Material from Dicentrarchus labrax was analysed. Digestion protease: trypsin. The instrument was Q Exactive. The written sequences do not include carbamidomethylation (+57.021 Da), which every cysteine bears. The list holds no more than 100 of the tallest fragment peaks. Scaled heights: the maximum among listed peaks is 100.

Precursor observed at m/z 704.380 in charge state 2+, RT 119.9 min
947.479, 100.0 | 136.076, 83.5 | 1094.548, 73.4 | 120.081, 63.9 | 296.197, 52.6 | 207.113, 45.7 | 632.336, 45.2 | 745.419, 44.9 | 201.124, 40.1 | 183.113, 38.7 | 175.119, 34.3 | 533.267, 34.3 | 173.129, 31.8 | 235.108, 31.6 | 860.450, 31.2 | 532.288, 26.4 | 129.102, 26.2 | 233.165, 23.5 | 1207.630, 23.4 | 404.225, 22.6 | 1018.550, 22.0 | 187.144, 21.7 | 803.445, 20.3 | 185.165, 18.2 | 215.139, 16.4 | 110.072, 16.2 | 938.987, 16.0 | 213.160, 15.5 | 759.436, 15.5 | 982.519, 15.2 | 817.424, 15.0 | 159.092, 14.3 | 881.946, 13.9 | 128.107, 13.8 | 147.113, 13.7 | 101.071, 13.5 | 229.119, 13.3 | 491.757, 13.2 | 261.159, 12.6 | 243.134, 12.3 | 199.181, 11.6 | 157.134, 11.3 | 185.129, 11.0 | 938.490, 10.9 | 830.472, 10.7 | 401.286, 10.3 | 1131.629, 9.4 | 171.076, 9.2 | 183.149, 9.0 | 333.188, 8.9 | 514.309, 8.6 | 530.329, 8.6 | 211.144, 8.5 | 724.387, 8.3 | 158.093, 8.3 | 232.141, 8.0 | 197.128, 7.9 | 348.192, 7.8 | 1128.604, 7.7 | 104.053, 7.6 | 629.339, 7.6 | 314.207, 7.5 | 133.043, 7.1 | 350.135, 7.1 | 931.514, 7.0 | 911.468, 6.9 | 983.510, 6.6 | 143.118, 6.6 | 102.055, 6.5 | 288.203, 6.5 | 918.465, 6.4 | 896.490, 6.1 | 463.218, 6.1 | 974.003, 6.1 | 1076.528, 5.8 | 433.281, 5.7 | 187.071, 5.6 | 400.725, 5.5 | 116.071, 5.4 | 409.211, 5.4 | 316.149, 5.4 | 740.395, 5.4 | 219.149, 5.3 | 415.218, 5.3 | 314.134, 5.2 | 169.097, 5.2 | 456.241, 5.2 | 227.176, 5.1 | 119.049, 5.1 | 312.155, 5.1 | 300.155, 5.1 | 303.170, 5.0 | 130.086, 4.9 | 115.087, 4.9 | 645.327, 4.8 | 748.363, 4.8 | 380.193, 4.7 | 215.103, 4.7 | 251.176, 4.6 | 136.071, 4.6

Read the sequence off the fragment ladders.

The uncharged mass of the precursor at m/z 704.380 (2+) is 1406.745 Da.

y-ion series, C-terminus onward, starting at 19.018 (water plus a proton):
y1 175.119: +156.101 = R
y2 232.141: +57.022 = G
y3 333.188: +101.047 = T
y4 404.225: +71.037 = A
y5 533.267: +129.042 = E
y6 632.336: +99.069 = V
y7 745.419: +113.083 = L/I
y8 860.450: +115.031 = D
y9 947.479: +87.029 = S
y10 1094.548: +147.069 = F
y11 1207.630: +113.082 = L/I
Spacing between the final y ion and MH+: 200.12 = a gap that fits L/I + S, or T + V (order open)

Here is the b series, read from the N-terminus and starting from a proton (1.007):
b2 201.124: +200.117 = a gap that fits L/I + S, or T + V (order open)
b3 314.207: +113.083 = L/I

Partial sequence: [gap 200.117]LFSDLVEATGR. L = Leu or Ile.

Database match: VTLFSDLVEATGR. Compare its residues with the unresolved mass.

200.117 Da is VT, whose residues add up to 200.116.
Total: 1406.741 Da calculated, 1406.745 Da from the precursor.

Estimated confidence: firm
Marked peaks: 102.055 (immonium E), 120.081 (immonium F), 158.093 (y1-NH3), 173.129 (a2), 175.119 (y1), 183.113 (b2-H2O), 185.165 (LV-CO internal), 187.144 (TL-CO internal), 197.128 (TL-H2O internal), 201.124 (b2), 207.113 (FS-CO internal), 213.160 (LV internal), 215.139 (TL internal), 229.119 (DL internal), 232.141 (y2), 233.165 (LF-CO internal), 235.108 (FS internal), 261.159 (LF internal), 296.197 (b3-H2O), 300.155 (VEA internal), 314.207 (b3), 316.149 (SDL internal), 333.188 (y3), 348.192 (LFS internal), 350.135 (FSD internal), 404.225 (y4), 415.218 (SDLV internal), 463.218 (LFSD internal), 533.267 (y5), 632.336 (y6), 645.327 (b6-H2O), 745.419 (y7), 860.450 (y8), 947.479 (y9), 1076.528 (y10-H2O), 1094.548 (y10), 1207.630 (y11)